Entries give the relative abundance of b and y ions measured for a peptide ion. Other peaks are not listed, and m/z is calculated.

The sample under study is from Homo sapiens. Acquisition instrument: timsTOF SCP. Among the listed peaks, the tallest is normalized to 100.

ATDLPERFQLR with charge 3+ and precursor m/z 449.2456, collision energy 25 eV
peak 637.846 / 49 (y10++)
peak 587.322 / 100 (y9++)
peak 563.330 / 39 (y4)
peak 529.809 / 85 (y8++)
peak 473.267 / 84 (y7++)
peak 424.741 / 46 (y6++)
peak 288.203 / 38 (y2)
peak 288.119 / 34 (b3)

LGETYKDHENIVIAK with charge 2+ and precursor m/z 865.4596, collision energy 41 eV
peak 1399.685 / 31 (b12)
peak 1300.617 / 31 (b11)
peak 807.388 / 62 (b7)
peak 786.472 / 37 (y7)
peak 657.429 / 43 (y6)
peak 564.266 / 100 (b5)
peak 543.386 / 27 (y5)
peak 430.302 / 48 (y4)
peak 401.203 / 86 (b4)
peak 331.234 / 53 (y3)

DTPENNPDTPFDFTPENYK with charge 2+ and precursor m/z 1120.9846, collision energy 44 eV
peak 1013.457 / 58 (y8)
peak 984.391 / 52 (b9)
peak 751.362 / 88 (y6)
peak 671.263 / 58 (b6)
peak 650.314 / 100 (y5)
peak 557.220 / 58 (b5)
peak 443.177 / 58 (b4)